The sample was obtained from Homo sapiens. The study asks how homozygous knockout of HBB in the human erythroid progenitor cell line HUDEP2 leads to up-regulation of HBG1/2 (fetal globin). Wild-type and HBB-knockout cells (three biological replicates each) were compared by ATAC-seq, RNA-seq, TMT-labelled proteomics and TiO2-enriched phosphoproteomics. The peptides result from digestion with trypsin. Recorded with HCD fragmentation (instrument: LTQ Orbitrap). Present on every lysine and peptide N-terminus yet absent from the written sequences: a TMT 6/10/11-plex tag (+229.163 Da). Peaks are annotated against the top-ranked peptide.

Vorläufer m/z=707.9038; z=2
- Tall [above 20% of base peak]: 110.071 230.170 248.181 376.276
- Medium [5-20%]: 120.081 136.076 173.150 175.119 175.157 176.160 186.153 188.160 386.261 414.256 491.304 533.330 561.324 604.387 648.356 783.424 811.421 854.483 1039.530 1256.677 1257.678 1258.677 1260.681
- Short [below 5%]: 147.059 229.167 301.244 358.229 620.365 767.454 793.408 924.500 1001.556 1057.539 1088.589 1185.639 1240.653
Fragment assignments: 120.081 = immonium F | 136.076 = immonium Y | 230.170 = tag ion | 376.276 = y1 | 386.261 = a2 | 414.256 = b2 | 491.304 = y2 | 533.330 = a3 | 561.324 = b3 | 604.387 = y3 | 620.365 = a4 | 648.356 = b4 | 767.454 = y4 | 783.424 = a5 | 793.408 = b5-H2O | 811.421 = b5 | 854.483 = y5 | 924.500 = b6 | 1001.556 = y6 | 1039.530 = b7 | 1088.589 = y7
Best hit: PSFSYLDK (prob. 0.99)
Modified residues: only the fixed ones; Monoisotopic mass: 1413.7910 Da; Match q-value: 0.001; Species: Homo sapiens; Measured neutral mass: 1413.793 Da; Order not shown by the fragments: none